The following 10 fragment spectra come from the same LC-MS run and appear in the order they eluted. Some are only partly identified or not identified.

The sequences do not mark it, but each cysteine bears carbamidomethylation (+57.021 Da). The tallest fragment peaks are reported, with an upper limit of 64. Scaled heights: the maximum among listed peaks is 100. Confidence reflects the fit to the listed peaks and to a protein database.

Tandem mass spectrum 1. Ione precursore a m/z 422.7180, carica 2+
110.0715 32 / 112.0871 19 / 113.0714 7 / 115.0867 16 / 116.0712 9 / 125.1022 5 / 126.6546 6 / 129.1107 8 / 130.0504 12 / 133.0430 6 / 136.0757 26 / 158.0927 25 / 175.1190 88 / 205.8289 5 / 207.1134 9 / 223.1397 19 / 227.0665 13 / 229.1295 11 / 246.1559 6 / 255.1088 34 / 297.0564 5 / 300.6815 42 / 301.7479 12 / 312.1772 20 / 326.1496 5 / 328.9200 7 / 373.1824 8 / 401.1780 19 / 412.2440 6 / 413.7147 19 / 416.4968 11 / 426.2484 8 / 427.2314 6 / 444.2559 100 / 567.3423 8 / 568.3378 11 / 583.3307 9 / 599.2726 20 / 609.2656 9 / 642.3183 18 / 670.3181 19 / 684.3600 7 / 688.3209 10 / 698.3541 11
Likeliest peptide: [+42.0106]-SDRPTAR - 75%
Labelled peaks:
110.0715 32 [unassigned] / 112.0871 19 [R-NH3 immonium] / 113.0714 7 [unassigned] / 115.0867 16 [unassigned] / 116.0712 9 [unassigned] / 125.1022 5 [unassigned] / 126.6546 6 [unassigned] / 129.1107 8 [unassigned] / 130.0504 12 [b1] / 133.0430 6 [unassigned] / 136.0757 26 [unassigned] / 158.0927 25 [y1-NH3] / 175.1190 88 [y1] / 205.8289 5 [unassigned] / 207.1134 9 [unassigned] / 223.1397 19 [unassigned] / 227.0665 13 [b2-H2O] / 229.1295 11 [y2-NH3] / 246.1559 6 [y2] / 255.1088 34 [unassigned] / 297.0564 5 [unassigned] / 300.6815 42 [y5(2+)] / 301.7479 12 [unassigned] / 312.1772 20 [unassigned] / 326.1496 5 [unassigned] / 328.9200 7 [unassigned] / 373.1824 8 [a3] / 401.1780 19 [b3] / 412.2440 6 [unassigned] / 413.7147 19 [precursor-H2O(2+)] / 416.4968 11 [unassigned] / 426.2484 8 [y4-H2O] / 427.2314 6 [y4-NH3] / 444.2559 100 [y4] / 567.3423 8 [unassigned] / 568.3378 11 [unassigned] / 583.3307 9 [y5-NH3] / 599.2726 20 [b5] / 609.2656 9 [unassigned] / 642.3183 18 [a6] / 670.3181 19 [b6] / 684.3600 7 [unassigned] / 688.3209 10 [unassigned] / 698.3541 11 [y6-NH3]

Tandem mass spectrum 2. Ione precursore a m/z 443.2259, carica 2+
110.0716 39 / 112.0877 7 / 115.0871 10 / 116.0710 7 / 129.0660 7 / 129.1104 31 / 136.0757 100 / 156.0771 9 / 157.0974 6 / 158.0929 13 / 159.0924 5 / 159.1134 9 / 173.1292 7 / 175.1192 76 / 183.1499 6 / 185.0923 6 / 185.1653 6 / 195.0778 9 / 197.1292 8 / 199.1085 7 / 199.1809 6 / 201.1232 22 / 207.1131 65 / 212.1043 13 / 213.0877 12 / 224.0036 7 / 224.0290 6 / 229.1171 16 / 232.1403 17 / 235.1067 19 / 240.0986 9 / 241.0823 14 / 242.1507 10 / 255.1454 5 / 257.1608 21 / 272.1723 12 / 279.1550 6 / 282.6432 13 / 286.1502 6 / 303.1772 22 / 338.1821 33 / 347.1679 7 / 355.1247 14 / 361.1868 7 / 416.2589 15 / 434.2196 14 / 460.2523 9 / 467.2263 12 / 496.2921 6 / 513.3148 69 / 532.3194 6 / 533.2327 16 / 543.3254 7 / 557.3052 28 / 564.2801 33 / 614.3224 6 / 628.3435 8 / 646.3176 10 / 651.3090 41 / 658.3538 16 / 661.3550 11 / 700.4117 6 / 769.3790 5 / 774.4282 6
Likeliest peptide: QEDPLQR - 90%
Labelled peaks:
110.0716 39 [unassigned] / 112.0877 7 [R-NH3 immonium] / 115.0871 10 [unassigned] / 116.0710 7 [unassigned] / 129.0660 7 [unassigned] / 129.1104 31 [unassigned] / 136.0757 100 [unassigned] / 156.0771 9 [unassigned] / 157.0974 6 [unassigned] / 158.0929 13 [y1-NH3] / 159.0924 5 [unassigned] / 159.1134 9 [unassigned] / 173.1292 7 [unassigned] / 175.1192 76 [y1] / 183.1499 6 [unassigned] / 185.0923 6 [unassigned] / 185.1653 6 [unassigned] / 195.0778 9 [unassigned] / 197.1292 8 [unassigned] / 199.1085 7 [unassigned] / 199.1809 6 [unassigned] / 201.1232 22 [unassigned] / 207.1131 65 [unassigned] / 212.1043 13 [unassigned] / 213.0877 12 [unassigned] / 224.0036 7 [unassigned] / 224.0290 6 [unassigned] / 229.1171 16 [unassigned] / 232.1403 17 [unassigned] / 235.1067 19 [unassigned] / 240.0986 9 [b2-H2O] / 241.0823 14 [b2-NH3] / 242.1507 10 [unassigned] / 255.1454 5 [unassigned] / 257.1608 21 [y4(2+)] / 272.1723 12 [unassigned] / 279.1550 6 [unassigned] / 282.6432 13 [unassigned] / 286.1502 6 [y2-NH3] / 303.1772 22 [y2] / 338.1821 33 [unassigned] / 347.1679 7 [unassigned] / 355.1247 14 [b3-H2O] / 361.1868 7 [unassigned] / 416.2589 15 [y3] / 434.2196 14 [precursor-H2O(2+)] / 460.2523 9 [unassigned] / 467.2263 12 [unassigned] / 496.2921 6 [y4-NH3] / 513.3148 69 [y4] / 532.3194 6 [unassigned] / 533.2327 16 [unassigned] / 543.3254 7 [unassigned] / 557.3052 28 [unassigned] / 564.2801 33 [unassigned] / 614.3224 6 [unassigned] / 628.3435 8 [y5] / 646.3176 10 [unassigned] / 651.3090 41 [unassigned] / 658.3538 16 [unassigned] / 661.3550 11 [unassigned] / 700.4117 6 [unassigned] / 769.3790 5 [unassigned] / 774.4282 6 [unassigned]

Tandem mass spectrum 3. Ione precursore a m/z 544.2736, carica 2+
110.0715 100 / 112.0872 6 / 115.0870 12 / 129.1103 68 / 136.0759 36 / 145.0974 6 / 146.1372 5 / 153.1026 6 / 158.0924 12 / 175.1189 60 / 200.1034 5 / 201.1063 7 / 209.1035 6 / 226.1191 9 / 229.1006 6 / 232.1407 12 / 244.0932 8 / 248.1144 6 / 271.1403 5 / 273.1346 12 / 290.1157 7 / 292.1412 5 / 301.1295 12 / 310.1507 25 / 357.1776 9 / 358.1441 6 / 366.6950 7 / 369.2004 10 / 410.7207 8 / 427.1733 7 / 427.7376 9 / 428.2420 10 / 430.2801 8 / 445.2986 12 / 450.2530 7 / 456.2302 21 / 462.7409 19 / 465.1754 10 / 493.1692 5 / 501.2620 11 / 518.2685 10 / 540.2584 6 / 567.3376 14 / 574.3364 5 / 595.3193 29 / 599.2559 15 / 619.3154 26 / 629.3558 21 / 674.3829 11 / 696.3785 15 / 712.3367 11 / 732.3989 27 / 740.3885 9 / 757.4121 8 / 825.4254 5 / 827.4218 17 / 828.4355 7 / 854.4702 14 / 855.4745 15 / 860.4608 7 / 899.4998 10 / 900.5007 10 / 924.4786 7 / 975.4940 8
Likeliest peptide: YPMEHGVVR - 95%
Labelled peaks:
110.0715 100 [H immonium] / 112.0872 6 [R-NH3 immonium] / 115.0870 12 [unassigned] / 129.1103 68 [unassigned] / 136.0759 36 [Y immonium] / 145.0974 6 [unassigned] / 146.1372 5 [unassigned] / 153.1026 6 [unassigned] / 158.0924 12 [y1-NH3] / 175.1189 60 [y1] / 200.1034 5 [unassigned] / 201.1063 7 [unassigned] / 209.1035 6 [unassigned] / 226.1191 9 [unassigned] / 229.1006 6 [unassigned] / 232.1407 12 [unassigned] / 244.0932 8 [unassigned] / 248.1144 6 [unassigned] / 271.1403 5 [unassigned] / 273.1346 12 [unassigned] / 290.1157 7 [unassigned] / 292.1412 5 [unassigned] / 301.1295 12 [unassigned] / 310.1507 25 [unassigned] / 357.1776 9 [unassigned] / 358.1441 6 [b6(2+)] / 366.6950 7 [unassigned] / 369.2004 10 [unassigned] / 410.7207 8 [unassigned] / 427.1733 7 [unassigned] / 427.7376 9 [unassigned] / 428.2420 10 [unassigned] / 430.2801 8 [y4] / 445.2986 12 [unassigned] / 450.2530 7 [unassigned] / 456.2302 21 [unassigned] / 462.7409 19 [y8(2+)] / 465.1754 10 [unassigned] / 493.1692 5 [unassigned] / 501.2620 11 [unassigned] / 518.2685 10 [unassigned] / 540.2584 6 [unassigned] / 567.3376 14 [y5] / 574.3364 5 [unassigned] / 595.3193 29 [unassigned] / 599.2559 15 [unassigned] / 619.3154 26 [unassigned] / 629.3558 21 [unassigned] / 674.3829 11 [unassigned] / 696.3785 15 [y6] / 712.3367 11 [unassigned] / 732.3989 27 [unassigned] / 740.3885 9 [unassigned] / 757.4121 8 [unassigned] / 825.4254 5 [unassigned] / 827.4218 17 [y7] / 828.4355 7 [unassigned] / 854.4702 14 [unassigned] / 855.4745 15 [unassigned] / 860.4608 7 [unassigned] / 899.4998 10 [unassigned] / 900.5007 10 [unassigned] / 924.4786 7 [y8] / 975.4940 8 [unassigned]
Another precursor seems to contribute: LDQLTANSAR, 2+, precursor 544.79. Ions: b3 357.1776, y5 518.2685, y6 619.3154, y7 732.3989, y8 860.4608, y9 975.4940

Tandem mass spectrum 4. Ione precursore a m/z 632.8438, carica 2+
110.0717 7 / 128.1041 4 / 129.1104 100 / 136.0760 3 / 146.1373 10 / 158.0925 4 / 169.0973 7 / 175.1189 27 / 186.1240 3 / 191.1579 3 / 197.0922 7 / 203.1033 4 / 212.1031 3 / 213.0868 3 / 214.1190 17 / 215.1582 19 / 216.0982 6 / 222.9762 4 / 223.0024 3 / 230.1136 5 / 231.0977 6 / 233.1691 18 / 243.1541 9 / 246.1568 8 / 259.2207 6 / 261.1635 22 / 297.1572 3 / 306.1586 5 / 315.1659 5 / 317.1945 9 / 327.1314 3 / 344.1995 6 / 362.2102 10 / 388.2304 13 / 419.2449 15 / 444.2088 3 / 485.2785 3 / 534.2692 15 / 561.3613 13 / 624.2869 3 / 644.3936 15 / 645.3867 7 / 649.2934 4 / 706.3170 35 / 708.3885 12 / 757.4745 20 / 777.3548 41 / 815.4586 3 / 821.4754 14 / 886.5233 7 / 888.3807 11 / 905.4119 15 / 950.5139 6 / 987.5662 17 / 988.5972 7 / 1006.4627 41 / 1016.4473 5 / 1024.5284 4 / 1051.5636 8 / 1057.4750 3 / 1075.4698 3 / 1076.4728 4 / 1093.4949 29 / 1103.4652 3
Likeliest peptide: no peptide assigned

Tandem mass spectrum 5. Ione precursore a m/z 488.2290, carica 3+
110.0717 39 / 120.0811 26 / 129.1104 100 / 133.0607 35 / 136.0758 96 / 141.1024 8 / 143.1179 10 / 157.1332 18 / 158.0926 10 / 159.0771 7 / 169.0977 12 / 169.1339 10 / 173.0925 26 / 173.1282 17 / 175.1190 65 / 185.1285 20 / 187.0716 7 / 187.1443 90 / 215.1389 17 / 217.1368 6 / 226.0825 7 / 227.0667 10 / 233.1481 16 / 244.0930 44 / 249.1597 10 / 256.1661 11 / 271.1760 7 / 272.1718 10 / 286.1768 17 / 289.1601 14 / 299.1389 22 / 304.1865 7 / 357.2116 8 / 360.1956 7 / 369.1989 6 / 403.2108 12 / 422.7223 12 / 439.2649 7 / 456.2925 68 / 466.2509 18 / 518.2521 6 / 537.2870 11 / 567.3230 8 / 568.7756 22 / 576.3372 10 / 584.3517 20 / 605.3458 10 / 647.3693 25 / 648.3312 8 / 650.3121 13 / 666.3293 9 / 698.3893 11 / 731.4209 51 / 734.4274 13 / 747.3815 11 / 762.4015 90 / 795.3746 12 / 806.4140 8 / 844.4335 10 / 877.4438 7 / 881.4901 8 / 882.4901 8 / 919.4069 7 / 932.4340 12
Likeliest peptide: YYTVFDRDNNR - 85%
Labelled peaks:
110.0717 39 [unassigned] / 120.0811 26 [F immonium] / 129.1104 100 [unassigned] / 133.0607 35 [unassigned] / 136.0758 96 [Y immonium] / 141.1024 8 [unassigned] / 143.1179 10 [unassigned] / 157.1332 18 [unassigned] / 158.0926 10 [y1-NH3] / 159.0771 7 [unassigned] / 169.0977 12 [unassigned] / 169.1339 10 [unassigned] / 173.0925 26 [unassigned] / 173.1282 17 [unassigned] / 175.1190 65 [y1] / 185.1285 20 [unassigned] / 187.0716 7 [unassigned] / 187.1443 90 [unassigned] / 215.1389 17 [unassigned] / 217.1368 6 [unassigned] / 226.0825 7 [unassigned] / 227.0667 10 [unassigned] / 233.1481 16 [unassigned] / 244.0930 44 [unassigned] / 249.1597 10 [unassigned] / 256.1661 11 [unassigned] / 271.1760 7 [unassigned] / 272.1718 10 [unassigned] / 286.1768 17 [unassigned] / 289.1601 14 [y2] / 299.1389 22 [a2] / 304.1865 7 [unassigned] / 357.2116 8 [unassigned] / 360.1956 7 [unassigned] / 369.1989 6 [unassigned] / 403.2108 12 [y3] / 422.7223 12 [unassigned] / 439.2649 7 [unassigned] / 456.2925 68 [unassigned] / 466.2509 18 [unassigned] / 518.2521 6 [y8(2+)] / 537.2870 11 [unassigned] / 567.3230 8 [unassigned] / 568.7756 22 [y9(2+)] / 576.3372 10 [unassigned] / 584.3517 20 [unassigned] / 605.3458 10 [unassigned] / 647.3693 25 [unassigned] / 648.3312 8 [unassigned] / 650.3121 13 [y10(2+)] / 666.3293 9 [unassigned] / 698.3893 11 [unassigned] / 731.4209 51 [unassigned] / 734.4274 13 [unassigned] / 747.3815 11 [unassigned] / 762.4015 90 [unassigned] / 795.3746 12 [unassigned] / 806.4140 8 [unassigned] / 844.4335 10 [unassigned] / 877.4438 7 [unassigned] / 881.4901 8 [unassigned] / 882.4901 8 [unassigned] / 919.4069 7 [y7-NH3] / 932.4340 12 [unassigned]

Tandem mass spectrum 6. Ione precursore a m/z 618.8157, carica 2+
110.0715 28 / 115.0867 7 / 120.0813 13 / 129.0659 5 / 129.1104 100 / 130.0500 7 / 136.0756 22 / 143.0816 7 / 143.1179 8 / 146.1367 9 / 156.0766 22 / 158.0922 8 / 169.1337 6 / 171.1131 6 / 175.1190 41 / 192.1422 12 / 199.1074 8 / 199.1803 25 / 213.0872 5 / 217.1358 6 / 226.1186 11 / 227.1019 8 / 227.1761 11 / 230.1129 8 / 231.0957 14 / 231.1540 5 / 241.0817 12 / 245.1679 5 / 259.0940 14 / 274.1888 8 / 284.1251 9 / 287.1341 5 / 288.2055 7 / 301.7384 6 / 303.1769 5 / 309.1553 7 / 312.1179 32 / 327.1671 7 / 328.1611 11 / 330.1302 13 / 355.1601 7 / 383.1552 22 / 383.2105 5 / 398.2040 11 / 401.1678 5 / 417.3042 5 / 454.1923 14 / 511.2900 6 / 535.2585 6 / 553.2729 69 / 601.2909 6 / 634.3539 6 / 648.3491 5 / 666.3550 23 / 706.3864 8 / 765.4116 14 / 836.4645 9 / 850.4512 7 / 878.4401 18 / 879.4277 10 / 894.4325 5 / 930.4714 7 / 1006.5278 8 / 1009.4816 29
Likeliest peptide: EEPGSPLSPAPR - 30%; TESSGERTTLR - 10%
Labelled peaks (first sequence):
110.0715 28 [unassigned] / 115.0867 7 [unassigned] / 120.0813 13 [unassigned] / 129.0659 5 [unassigned] / 129.1104 100 [unassigned] / 130.0500 7 [unassigned] / 136.0756 22 [unassigned] / 143.0816 7 [unassigned] / 143.1179 8 [unassigned] / 146.1367 9 [unassigned] / 156.0766 22 [unassigned] / 158.0922 8 [y1-NH3] / 169.1337 6 [unassigned] / 171.1131 6 [unassigned] / 175.1190 41 [y1] / 192.1422 12 [unassigned] / 199.1074 8 [unassigned] / 199.1803 25 [unassigned] / 213.0872 5 [unassigned] / 217.1358 6 [unassigned] / 226.1186 11 [unassigned] / 227.1019 8 [unassigned] / 227.1761 11 [unassigned] / 230.1129 8 [unassigned] / 231.0957 14 [a2] / 231.1540 5 [unassigned] / 241.0817 12 [b2-H2O] / 245.1679 5 [unassigned] / 259.0940 14 [b2] / 274.1888 8 [unassigned] / 284.1251 9 [unassigned] / 287.1341 5 [unassigned] / 288.2055 7 [unassigned] / 301.7384 6 [unassigned] / 303.1769 5 [unassigned] / 309.1553 7 [unassigned] / 312.1179 32 [unassigned] / 327.1671 7 [unassigned] / 328.1611 11 [unassigned] / 330.1302 13 [unassigned] / 355.1601 7 [unassigned] / 383.1552 22 [unassigned] / 383.2105 5 [unassigned] / 398.2040 11 [unassigned] / 401.1678 5 [unassigned] / 417.3042 5 [unassigned] / 454.1923 14 [unassigned] / 511.2900 6 [unassigned] / 535.2585 6 [unassigned] / 553.2729 69 [unassigned] / 601.2909 6 [unassigned] / 634.3539 6 [unassigned] / 648.3491 5 [unassigned] / 666.3550 23 [unassigned] / 706.3864 8 [unassigned] / 765.4116 14 [unassigned] / 836.4645 9 [unassigned] / 850.4512 7 [unassigned] / 878.4401 18 [unassigned] / 879.4277 10 [unassigned] / 894.4325 5 [b9] / 930.4714 7 [unassigned] / 1006.5278 8 [unassigned] / 1009.4816 29 [unassigned]

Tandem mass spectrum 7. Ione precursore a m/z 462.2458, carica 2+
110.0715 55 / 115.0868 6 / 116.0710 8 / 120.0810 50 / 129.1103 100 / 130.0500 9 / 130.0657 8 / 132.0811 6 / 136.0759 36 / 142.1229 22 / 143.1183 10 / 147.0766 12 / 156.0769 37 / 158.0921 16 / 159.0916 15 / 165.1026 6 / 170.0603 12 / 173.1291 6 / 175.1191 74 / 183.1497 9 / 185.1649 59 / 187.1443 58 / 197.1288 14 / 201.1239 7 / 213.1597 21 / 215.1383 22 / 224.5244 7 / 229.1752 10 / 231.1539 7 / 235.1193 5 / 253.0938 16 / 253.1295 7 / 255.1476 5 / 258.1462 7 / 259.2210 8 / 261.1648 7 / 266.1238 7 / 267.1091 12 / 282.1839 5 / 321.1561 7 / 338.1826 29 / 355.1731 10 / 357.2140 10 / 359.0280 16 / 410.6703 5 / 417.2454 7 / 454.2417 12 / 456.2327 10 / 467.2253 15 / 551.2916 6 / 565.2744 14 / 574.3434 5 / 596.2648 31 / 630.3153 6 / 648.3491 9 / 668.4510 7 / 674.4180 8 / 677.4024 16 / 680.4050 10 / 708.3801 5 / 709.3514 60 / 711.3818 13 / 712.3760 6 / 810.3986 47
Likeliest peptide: ITLEEYR - 95%
Labelled peaks:
110.0715 55 [unassigned] / 115.0868 6 [unassigned] / 116.0710 8 [unassigned] / 120.0810 50 [unassigned] / 129.1103 100 [unassigned] / 130.0500 9 [unassigned] / 130.0657 8 [unassigned] / 132.0811 6 [unassigned] / 136.0759 36 [Y immonium] / 142.1229 22 [unassigned] / 143.1183 10 [unassigned] / 147.0766 12 [unassigned] / 156.0769 37 [unassigned] / 158.0921 16 [y1-NH3] / 159.0916 15 [unassigned] / 165.1026 6 [unassigned] / 170.0603 12 [unassigned] / 173.1291 6 [unassigned] / 175.1191 74 [y1] / 183.1497 9 [unassigned] / 185.1649 59 [unassigned] / 187.1443 58 [a2] / 197.1288 14 [b2-H2O] / 201.1239 7 [unassigned] / 213.1597 21 [unassigned] / 215.1383 22 [b2] / 224.5244 7 [unassigned] / 229.1752 10 [unassigned] / 231.1539 7 [unassigned] / 235.1193 5 [unassigned] / 253.0938 16 [unassigned] / 253.1295 7 [unassigned] / 255.1476 5 [unassigned] / 258.1462 7 [unassigned] / 259.2210 8 [unassigned] / 261.1648 7 [unassigned] / 266.1238 7 [unassigned] / 267.1091 12 [unassigned] / 282.1839 5 [unassigned] / 321.1561 7 [y2-NH3] / 338.1826 29 [y2] / 355.1731 10 [unassigned] / 357.2140 10 [unassigned] / 359.0280 16 [unassigned] / 410.6703 5 [unassigned] / 417.2454 7 [unassigned] / 454.2417 12 [unassigned] / 456.2327 10 [unassigned] / 467.2253 15 [y3] / 551.2916 6 [unassigned] / 565.2744 14 [unassigned] / 574.3434 5 [unassigned] / 596.2648 31 [y4] / 630.3153 6 [unassigned] / 648.3491 9 [unassigned] / 668.4510 7 [unassigned] / 674.4180 8 [unassigned] / 677.4024 16 [unassigned] / 680.4050 10 [unassigned] / 708.3801 5 [unassigned] / 709.3514 60 [y5] / 711.3818 13 [unassigned] / 712.3760 6 [unassigned] / 810.3986 47 [y6]

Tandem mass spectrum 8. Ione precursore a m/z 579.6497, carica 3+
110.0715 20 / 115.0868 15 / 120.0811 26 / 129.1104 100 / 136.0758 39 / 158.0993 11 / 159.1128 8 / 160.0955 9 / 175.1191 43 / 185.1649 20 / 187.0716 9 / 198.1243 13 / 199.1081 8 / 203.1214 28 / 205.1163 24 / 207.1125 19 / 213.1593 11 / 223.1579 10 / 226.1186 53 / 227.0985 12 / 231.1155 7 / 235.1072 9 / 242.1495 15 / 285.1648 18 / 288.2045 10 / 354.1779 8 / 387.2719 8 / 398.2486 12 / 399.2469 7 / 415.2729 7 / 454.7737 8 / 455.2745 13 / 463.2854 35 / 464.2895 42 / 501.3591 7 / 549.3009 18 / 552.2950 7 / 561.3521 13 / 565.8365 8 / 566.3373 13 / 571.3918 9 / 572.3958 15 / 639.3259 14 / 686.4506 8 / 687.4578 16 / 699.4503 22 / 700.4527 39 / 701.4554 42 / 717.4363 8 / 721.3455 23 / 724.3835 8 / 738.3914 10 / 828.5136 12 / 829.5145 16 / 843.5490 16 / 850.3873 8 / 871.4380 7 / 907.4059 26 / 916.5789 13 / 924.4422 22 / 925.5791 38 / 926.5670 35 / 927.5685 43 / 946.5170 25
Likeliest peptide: none found

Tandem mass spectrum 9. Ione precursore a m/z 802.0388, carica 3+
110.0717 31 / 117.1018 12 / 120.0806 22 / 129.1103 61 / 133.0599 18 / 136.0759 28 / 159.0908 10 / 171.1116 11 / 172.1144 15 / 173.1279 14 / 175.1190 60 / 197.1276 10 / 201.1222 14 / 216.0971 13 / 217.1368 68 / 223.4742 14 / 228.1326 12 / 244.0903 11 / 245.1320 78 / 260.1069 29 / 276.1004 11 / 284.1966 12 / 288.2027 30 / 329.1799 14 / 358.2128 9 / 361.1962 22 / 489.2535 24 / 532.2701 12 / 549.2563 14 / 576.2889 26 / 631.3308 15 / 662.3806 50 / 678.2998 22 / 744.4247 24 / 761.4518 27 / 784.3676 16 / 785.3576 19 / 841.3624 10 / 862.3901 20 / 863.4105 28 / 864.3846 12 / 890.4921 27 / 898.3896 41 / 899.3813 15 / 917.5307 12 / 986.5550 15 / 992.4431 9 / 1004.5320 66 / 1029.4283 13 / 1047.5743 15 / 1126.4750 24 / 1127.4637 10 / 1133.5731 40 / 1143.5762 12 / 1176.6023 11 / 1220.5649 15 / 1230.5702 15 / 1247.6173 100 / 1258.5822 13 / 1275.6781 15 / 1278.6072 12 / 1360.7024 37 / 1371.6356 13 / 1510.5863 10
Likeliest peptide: VCISILHAPGDDPMGYESSAER - 90%
Labelled peaks:
110.0717 31 [H immonium] / 117.1018 12 [unassigned] / 120.0806 22 [unassigned] / 129.1103 61 [unassigned] / 133.0599 18 [unassigned] / 136.0759 28 [Y immonium] / 159.0908 10 [unassigned] / 171.1116 11 [unassigned] / 172.1144 15 [unassigned] / 173.1279 14 [unassigned] / 175.1190 60 [y1] / 197.1276 10 [unassigned] / 201.1222 14 [unassigned] / 216.0971 13 [unassigned] / 217.1368 68 [unassigned] / 223.4742 14 [unassigned] / 228.1326 12 [unassigned] / 244.0903 11 [unassigned] / 245.1320 78 [unassigned] / 260.1069 29 [b2] / 276.1004 11 [unassigned] / 284.1966 12 [unassigned] / 288.2027 30 [unassigned] / 329.1799 14 [unassigned] / 358.2128 9 [unassigned] / 361.1962 22 [unassigned] / 489.2535 24 [unassigned] / 532.2701 12 [unassigned] / 549.2563 14 [y5] / 576.2889 26 [unassigned] / 631.3308 15 [unassigned] / 662.3806 50 [unassigned] / 678.2998 22 [y6] / 744.4247 24 [unassigned] / 761.4518 27 [unassigned] / 784.3676 16 [unassigned] / 785.3576 19 [unassigned] / 841.3624 10 [y7] / 862.3901 20 [unassigned] / 863.4105 28 [unassigned] / 864.3846 12 [unassigned] / 890.4921 27 [unassigned] / 898.3896 41 [y8] / 899.3813 15 [unassigned] / 917.5307 12 [unassigned] / 986.5550 15 [unassigned] / 992.4431 9 [unassigned] / 1004.5320 66 [unassigned] / 1029.4283 13 [y9] / 1047.5743 15 [unassigned] / 1126.4750 24 [y10] / 1127.4637 10 [unassigned] / 1133.5731 40 [unassigned] / 1143.5762 12 [unassigned] / 1176.6023 11 [unassigned] / 1220.5649 15 [unassigned] / 1230.5702 15 [unassigned] / 1247.6173 100 [unassigned] / 1258.5822 13 [unassigned] / 1275.6781 15 [unassigned] / 1278.6072 12 [b12] / 1360.7024 37 [unassigned] / 1371.6356 13 [unassigned] / 1510.5863 10 [y14]

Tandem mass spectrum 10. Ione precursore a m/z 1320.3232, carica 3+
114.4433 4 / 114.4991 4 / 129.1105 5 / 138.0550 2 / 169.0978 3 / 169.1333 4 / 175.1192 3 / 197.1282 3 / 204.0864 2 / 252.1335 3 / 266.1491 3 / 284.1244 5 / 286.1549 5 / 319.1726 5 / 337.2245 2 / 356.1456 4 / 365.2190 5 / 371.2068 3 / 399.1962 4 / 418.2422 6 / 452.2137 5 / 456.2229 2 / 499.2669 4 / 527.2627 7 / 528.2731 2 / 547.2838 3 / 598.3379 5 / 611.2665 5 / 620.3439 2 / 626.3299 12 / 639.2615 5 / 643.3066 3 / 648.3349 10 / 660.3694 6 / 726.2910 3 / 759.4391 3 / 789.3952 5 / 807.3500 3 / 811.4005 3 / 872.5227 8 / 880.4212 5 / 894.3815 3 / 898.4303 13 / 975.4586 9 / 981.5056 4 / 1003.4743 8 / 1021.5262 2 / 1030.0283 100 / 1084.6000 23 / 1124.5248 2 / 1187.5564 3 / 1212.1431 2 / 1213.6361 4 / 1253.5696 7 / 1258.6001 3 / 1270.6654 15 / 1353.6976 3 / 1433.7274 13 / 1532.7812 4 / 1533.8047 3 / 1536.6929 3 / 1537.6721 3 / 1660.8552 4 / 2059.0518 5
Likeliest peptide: VWLEDPASPEEPGEPAPVPPGFGAVYGEPDLVLEVSGR - 99%
Labelled peaks:
114.4433 4 [unassigned] / 114.4991 4 [unassigned] / 129.1105 5 [unassigned] / 138.0550 2 [unassigned] / 169.0978 3 [internal PA] / 169.1333 4 [internal PV-CO] / 175.1192 3 [y1] / 197.1282 3 [internal PV] / 204.0864 2 [unassigned] / 252.1335 3 [internal PPG] / 266.1491 3 [internal PAP] / 284.1244 5 [internal DPA] / 286.1549 5 [b2] / 319.1726 5 [y3] / 337.2245 2 [unassigned] / 356.1456 4 [internal PEE] / 365.2190 5 [internal PAPV] / 371.2068 3 [unassigned] / 399.1962 4 [unassigned] / 418.2422 6 [y4] / 452.2137 5 [internal PGEPA] / 456.2229 2 [internal PPGFG] / 499.2669 4 [unassigned] / 527.2627 7 [internal PPGFGA] / 528.2731 2 [unassigned] / 547.2838 3 [y5] / 598.3379 5 [unassigned] / 611.2665 5 [internal PASPEE] / 620.3439 2 [unassigned] / 626.3299 12 [unassigned] / 639.2615 5 [internal PEEPGE] / 643.3066 3 [b5] / 648.3349 10 [unassigned] / 660.3694 6 [y6] / 726.2910 3 [unassigned] / 759.4391 3 [y7] / 789.3952 5 [unassigned] / 807.3500 3 [unassigned] / 811.4005 3 [b7] / 872.5227 8 [y8] / 880.4212 5 [b8-H2O] / 894.3815 3 [unassigned] / 898.4303 13 [b8] / 975.4586 9 [unassigned] / 981.5056 4 [y19(2+)] / 1003.4743 8 [unassigned] / 1021.5262 2 [y20-NH3(2+)] / 1030.0283 100 [y20(2+)] / 1084.6000 23 [y10] / 1124.5248 2 [b10] / 1187.5564 3 [unassigned] / 1212.1431 2 [y24(2+)] / 1213.6361 4 [y11] / 1253.5696 7 [b11] / 1258.6001 3 [unassigned] / 1270.6654 15 [y12] / 1353.6976 3 [y27(2+)] / 1433.7274 13 [y13] / 1532.7812 4 [y14] / 1533.8047 3 [unassigned] / 1536.6929 3 [b14] / 1537.6721 3 [unassigned] / 1660.8552 4 [y16] / 2059.0518 5 [y20]

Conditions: organism=Homo sapiens. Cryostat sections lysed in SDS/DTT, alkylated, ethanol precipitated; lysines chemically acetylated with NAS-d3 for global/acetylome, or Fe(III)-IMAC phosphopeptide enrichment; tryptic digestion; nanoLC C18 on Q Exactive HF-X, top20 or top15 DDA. Recorded for this sample: material: brain tissue, entorhinal cortex; clinical group: Alzheimer's disease (Braak stage III-IV); extract: NAS-d3 chemical acetylation, unenriched peptides (global proteome and acetylome). Peptides were produced with trypsin as the protease. The spectra were recorded with HCD fragmentation.